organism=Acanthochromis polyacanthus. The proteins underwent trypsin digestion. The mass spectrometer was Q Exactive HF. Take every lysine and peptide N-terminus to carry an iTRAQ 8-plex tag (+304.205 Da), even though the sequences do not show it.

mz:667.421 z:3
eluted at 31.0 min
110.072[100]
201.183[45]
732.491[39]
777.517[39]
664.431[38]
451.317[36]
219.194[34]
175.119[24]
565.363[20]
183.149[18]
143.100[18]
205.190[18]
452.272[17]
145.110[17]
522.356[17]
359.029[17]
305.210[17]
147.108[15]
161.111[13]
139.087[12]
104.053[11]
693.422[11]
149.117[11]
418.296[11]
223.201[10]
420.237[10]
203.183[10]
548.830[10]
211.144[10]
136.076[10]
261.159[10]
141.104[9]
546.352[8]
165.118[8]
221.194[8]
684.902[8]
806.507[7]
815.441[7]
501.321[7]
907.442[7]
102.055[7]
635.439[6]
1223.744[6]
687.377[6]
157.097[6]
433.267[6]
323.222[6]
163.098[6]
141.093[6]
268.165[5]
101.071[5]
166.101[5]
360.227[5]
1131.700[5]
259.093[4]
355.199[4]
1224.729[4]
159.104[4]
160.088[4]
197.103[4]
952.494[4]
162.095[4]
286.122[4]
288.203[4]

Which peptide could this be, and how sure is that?
FLVIPIGSHPLAK
Probability: 99%

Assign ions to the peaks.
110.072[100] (H immonium)
201.183[45] (n/a)
732.491[39] (y_4)
777.517[39] (b_4)
664.431[38] (b_3)
451.317[36] (y_1)
219.194[34] (n/a)
175.119[24] (n/a)
565.363[20] (b_2)
183.149[18] (n/a)
143.100[18] (n/a)
205.190[18] (n/a)
452.272[17] (n/a)
145.110[17] (n/a)
522.356[17] (y_2)
359.029[17] (n/a)
305.210[17] (intact tag)
147.108[15] (n/a)
161.111[13] (n/a)
139.087[12] (n/a)
104.053[11] (n/a)
693.422[11] (n/a)
149.117[11] (n/a)
418.296[11] (n/a)
223.201[10] (n/a)
420.237[10] (n/a)
203.183[10] (n/a)
548.830[10] (n/a)
211.144[10] (n/a)
136.076[10] (n/a)
261.159[10] (n/a)
141.104[9] (n/a)
546.352[8] (n/a)
165.118[8] (n/a)
221.194[8] (n/a)
684.902[8] (n/a)
806.507[7] (n/a)
815.441[7] (n/a)
501.321[7] (n/a)
907.442[7] (n/a)
102.055[7] (n/a)
635.439[6] (y_3)
1223.744[6] (y_9)
687.377[6] (n/a)
157.097[6] (n/a)
433.267[6] (n/a)
323.222[6] (n/a)
163.098[6] (n/a)
141.093[6] (n/a)
268.165[5] (int(PIG))
101.071[5] (n/a)
166.101[5] (n/a)
360.227[5] (n/a)
1131.700[5] (b_8)
259.093[4] (n/a)
355.199[4] (int(PIGS))
1224.729[4] (n/a)
159.104[4] (n/a)
160.088[4] (n/a)
197.103[4] (n/a)
952.494[4] (n/a)
162.095[4] (n/a)
286.122[4] (n/a)
288.203[4] (n/a)

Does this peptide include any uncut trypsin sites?
The peptide contains none.

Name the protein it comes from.
Phosphofurin acidic cluster sorting protein 2-like (A0A3Q1GAU0), residues 618 to 630 (shared; other genes: 2).

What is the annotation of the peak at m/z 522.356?
At m/z 522.356: y_2, corresponding to the last 2 residues (AK), charge 1+.

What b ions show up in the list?
b2, b3, b4 and b8.